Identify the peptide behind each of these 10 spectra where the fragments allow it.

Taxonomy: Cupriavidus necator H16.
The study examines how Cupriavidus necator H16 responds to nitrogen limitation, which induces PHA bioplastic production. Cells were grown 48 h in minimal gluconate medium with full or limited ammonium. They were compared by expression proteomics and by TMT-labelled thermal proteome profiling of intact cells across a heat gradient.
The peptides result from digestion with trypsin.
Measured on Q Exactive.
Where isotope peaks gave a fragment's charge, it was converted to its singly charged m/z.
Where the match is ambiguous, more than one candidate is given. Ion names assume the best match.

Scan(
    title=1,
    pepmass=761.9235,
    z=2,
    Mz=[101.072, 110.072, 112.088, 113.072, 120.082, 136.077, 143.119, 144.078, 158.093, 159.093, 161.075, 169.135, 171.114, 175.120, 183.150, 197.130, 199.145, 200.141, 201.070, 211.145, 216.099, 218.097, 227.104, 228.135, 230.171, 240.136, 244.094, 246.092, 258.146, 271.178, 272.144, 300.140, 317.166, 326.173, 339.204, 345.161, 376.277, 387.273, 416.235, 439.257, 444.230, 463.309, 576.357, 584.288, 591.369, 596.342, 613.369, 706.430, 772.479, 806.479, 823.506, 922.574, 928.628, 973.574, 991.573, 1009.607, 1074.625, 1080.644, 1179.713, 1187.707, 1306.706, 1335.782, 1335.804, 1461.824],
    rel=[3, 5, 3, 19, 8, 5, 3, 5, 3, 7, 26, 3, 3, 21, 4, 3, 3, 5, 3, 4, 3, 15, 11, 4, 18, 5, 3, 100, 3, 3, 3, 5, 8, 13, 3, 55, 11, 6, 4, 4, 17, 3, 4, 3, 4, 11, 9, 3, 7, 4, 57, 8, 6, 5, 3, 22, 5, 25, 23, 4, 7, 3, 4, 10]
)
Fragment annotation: nothing assigned
Potential peptides: unidentified

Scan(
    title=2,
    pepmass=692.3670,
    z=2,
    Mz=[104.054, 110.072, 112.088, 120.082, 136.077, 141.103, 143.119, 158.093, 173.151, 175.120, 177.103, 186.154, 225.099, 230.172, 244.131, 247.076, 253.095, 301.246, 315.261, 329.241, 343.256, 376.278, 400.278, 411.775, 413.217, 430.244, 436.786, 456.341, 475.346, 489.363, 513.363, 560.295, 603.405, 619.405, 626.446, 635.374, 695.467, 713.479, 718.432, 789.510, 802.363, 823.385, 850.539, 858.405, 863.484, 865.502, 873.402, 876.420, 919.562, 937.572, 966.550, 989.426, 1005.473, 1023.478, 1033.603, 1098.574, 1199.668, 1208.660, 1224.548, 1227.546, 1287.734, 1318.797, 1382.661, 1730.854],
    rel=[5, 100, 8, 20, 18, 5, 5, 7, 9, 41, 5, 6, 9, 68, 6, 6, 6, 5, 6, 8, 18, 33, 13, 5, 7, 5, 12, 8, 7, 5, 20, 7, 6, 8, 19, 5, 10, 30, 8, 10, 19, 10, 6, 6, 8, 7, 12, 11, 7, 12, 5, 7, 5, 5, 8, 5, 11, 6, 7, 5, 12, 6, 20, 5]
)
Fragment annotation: nothing assigned
Potential peptides: none found

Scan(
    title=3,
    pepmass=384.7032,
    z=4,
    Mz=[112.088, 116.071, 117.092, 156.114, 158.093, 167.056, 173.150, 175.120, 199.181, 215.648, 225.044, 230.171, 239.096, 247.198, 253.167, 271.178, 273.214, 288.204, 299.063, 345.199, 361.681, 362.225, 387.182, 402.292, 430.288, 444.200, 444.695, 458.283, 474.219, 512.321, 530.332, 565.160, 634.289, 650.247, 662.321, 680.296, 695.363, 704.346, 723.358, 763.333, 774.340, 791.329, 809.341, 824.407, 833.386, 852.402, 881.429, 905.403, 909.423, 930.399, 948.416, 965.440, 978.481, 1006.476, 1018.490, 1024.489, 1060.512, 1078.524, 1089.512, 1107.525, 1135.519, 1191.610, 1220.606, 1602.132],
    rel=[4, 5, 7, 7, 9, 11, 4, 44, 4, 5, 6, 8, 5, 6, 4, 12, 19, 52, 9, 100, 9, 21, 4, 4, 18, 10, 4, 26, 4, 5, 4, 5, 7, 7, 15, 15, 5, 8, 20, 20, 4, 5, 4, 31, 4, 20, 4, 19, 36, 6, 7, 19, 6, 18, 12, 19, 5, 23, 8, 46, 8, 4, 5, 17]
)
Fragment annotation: nothing assigned
Potential peptides: no peptide assigned

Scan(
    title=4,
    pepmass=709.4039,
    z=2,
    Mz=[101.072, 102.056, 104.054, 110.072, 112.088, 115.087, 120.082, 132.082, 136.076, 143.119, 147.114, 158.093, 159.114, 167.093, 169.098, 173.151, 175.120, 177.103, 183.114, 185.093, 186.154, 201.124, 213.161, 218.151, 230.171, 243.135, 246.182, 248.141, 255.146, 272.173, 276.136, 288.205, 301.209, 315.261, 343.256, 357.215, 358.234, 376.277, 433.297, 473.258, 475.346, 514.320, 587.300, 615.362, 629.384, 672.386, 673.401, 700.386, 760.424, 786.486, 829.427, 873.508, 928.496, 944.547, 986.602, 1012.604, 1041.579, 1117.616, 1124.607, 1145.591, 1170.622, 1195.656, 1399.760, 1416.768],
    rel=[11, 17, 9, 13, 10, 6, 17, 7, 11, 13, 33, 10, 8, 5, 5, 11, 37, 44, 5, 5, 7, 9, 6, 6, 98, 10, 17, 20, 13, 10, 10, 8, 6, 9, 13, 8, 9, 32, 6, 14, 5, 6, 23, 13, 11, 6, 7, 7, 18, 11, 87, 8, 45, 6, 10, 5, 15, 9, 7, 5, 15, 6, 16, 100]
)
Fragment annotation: nothing assigned
Potential peptides: no peptide assigned

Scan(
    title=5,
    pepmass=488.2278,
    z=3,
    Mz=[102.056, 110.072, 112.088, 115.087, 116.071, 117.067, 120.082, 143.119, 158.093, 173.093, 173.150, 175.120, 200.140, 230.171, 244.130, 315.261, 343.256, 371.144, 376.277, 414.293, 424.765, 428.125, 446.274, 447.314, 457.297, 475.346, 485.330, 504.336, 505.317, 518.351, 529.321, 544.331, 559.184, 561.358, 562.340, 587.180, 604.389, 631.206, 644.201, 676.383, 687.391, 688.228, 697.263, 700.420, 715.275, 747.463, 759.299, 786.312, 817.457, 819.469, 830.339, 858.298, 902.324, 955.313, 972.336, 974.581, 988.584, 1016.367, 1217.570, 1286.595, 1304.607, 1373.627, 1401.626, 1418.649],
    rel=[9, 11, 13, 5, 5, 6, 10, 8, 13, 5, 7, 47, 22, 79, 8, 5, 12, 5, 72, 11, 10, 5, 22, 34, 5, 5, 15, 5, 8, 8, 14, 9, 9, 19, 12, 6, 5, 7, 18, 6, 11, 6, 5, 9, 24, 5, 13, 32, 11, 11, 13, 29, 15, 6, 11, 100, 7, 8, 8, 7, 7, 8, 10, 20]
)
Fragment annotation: nothing assigned
Potential peptides: no confident match

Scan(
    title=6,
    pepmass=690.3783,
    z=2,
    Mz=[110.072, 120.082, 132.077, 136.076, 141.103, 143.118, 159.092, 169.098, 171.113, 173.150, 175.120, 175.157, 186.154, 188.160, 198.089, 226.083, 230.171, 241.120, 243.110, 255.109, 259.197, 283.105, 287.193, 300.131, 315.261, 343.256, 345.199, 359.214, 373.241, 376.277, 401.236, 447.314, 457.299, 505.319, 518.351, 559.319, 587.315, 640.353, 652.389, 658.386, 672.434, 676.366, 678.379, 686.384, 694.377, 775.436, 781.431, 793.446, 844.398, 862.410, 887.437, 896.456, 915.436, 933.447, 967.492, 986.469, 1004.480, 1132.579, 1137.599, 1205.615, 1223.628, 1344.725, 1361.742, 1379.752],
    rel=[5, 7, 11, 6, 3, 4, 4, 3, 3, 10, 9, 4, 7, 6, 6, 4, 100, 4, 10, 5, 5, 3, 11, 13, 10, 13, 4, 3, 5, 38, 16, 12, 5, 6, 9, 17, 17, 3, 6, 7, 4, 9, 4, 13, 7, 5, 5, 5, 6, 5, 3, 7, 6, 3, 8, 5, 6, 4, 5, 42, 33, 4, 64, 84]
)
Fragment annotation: nothing assigned
Potential peptides: no confident match

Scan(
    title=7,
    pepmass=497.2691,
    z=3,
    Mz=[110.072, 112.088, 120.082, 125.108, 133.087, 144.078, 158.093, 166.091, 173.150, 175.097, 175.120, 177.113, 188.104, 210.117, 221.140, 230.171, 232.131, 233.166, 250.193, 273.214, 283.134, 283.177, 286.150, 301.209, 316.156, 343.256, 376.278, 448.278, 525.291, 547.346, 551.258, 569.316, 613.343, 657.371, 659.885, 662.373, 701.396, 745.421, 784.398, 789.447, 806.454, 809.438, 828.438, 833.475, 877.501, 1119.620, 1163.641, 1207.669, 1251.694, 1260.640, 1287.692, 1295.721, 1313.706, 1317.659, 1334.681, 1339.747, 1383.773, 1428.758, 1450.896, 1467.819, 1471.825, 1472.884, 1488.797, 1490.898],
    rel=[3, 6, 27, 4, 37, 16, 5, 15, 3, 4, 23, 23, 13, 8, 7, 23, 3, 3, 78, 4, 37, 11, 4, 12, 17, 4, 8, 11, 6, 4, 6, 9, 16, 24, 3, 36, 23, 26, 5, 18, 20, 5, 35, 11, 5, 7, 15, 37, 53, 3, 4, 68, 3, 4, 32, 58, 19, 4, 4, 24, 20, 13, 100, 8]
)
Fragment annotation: nothing assigned
Potential peptides: no confident match

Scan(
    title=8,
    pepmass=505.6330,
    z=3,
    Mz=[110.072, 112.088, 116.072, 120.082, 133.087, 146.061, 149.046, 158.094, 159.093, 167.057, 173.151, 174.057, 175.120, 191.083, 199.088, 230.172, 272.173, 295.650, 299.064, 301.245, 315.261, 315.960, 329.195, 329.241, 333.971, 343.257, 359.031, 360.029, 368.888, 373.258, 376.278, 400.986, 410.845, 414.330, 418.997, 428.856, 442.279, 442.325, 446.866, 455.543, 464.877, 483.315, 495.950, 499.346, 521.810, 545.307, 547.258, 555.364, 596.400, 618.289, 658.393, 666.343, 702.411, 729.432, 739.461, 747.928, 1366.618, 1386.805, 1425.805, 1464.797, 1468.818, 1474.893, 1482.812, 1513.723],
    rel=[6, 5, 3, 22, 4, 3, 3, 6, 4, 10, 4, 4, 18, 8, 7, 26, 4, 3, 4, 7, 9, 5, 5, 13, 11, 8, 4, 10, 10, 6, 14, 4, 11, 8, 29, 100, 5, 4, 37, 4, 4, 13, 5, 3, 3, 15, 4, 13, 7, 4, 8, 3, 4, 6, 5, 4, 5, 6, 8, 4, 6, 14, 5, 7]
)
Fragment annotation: nothing assigned
Potential peptides: none found

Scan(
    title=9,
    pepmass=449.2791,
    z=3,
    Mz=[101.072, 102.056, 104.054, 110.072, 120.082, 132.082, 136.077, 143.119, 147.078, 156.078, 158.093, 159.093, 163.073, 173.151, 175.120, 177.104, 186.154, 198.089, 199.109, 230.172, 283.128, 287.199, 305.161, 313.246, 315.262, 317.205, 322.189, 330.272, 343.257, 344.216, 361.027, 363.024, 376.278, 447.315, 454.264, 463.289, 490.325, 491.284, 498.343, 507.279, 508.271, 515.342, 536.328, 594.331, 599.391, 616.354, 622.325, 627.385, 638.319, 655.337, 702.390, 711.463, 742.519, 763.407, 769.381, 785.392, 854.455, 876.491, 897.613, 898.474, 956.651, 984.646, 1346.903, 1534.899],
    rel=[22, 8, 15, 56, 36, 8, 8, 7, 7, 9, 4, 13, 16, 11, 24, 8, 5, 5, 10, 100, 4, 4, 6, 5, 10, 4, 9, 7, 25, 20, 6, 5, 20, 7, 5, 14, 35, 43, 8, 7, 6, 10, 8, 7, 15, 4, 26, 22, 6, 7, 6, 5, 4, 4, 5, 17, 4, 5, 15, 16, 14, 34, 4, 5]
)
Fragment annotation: nothing assigned
Potential peptides: no confident match

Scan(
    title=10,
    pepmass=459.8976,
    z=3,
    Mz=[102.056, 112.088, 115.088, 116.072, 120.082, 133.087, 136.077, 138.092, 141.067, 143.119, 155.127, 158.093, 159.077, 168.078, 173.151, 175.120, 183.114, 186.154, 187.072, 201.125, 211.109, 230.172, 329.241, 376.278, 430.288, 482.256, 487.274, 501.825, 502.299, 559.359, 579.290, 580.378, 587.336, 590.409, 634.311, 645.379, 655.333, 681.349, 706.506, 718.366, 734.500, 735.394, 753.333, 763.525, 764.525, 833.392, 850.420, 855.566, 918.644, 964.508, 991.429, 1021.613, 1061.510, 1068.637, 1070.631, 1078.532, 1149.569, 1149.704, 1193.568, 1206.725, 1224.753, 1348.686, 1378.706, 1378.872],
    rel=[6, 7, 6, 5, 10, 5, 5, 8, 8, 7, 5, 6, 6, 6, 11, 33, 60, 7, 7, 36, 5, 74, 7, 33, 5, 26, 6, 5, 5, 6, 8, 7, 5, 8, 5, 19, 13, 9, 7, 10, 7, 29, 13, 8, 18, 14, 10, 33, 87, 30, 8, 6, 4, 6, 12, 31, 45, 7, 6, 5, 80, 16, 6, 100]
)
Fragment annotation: nothing assigned
Potential peptides: unassigned